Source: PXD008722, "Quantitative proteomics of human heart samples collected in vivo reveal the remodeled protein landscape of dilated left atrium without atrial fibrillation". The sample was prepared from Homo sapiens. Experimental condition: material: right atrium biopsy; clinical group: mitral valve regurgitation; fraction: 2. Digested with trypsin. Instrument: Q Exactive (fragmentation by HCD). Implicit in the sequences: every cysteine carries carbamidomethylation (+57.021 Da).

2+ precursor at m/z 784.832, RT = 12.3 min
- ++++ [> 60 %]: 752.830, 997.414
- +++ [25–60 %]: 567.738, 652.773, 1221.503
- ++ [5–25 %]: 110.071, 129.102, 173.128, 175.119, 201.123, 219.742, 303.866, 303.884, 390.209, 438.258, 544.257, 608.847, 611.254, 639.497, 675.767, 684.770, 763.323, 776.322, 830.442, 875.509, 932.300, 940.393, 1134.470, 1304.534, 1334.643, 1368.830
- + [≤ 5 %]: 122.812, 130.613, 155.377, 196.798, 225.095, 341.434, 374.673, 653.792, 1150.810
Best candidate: TVM[Oxidation]SHGCENFNTR (high, 99%)
Elemental formula: C62H97N21O23S2
Cleavages seen: 7 of 12
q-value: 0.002
Source protein: Mitochondrial nucleoid-associated protein 1 (MTNAP1, Q9BSJ5)
Position in protein: 326-338
Neutral mass: 1567.649 Da
Order not shown by the fragments: T1-V2, C7-F10, N11-T12
Assigned peaks:
175.119: y1+
390.209: y3+
940.393: y7+
997.414: y8+
1134.470: y9+
567.738: y9++
1221.503: y10+
611.254: y10++
684.770: y11++
201.123: b2+
1304.534: y11-CH4SO+
652.773: y11-CH4SO++
675.767: y11-H2O++
173.128: a2+
752.830: p-CH4SO++
776.322: p-NH3++
110.071: immonium H